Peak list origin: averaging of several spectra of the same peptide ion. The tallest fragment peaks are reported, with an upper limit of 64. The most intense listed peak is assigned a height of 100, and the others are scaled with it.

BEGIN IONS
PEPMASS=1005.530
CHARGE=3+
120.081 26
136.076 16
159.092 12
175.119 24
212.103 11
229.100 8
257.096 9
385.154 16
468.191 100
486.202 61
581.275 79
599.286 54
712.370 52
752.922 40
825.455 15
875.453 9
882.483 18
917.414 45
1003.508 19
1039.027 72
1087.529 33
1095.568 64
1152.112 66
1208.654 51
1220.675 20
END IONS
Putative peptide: C(+39.99)LQTLLLLAQEEDRQPLQYLNAFVR, probability 0.99
Calculated monoisotopic mass: 3013.5695 Da | Explained intensity: 88% | Species: Escherichia coli | Stretches of unproven order: C1-L2, Q10-D13, R14-Q15, P16-Q18, Y19-V24
Identified fragments: imm. F 120.081, imm. Y 136.076, y1 175.119, a2 229.100, b2 257.096, b3 385.154, b4-H2O 468.191, b4 486.202, b5-H2O 581.275, b5 599.286, b6 712.370, y12++ 752.922, b7 825.455, y7 882.483, y16++ 1003.508, y17++ 1039.027, y18++ 1095.568, y19++ 1152.112, y20++ 1208.654, y10 1220.675

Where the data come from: This sample is of Escherichia coli origin. The peptide ions were fragmented by HCD.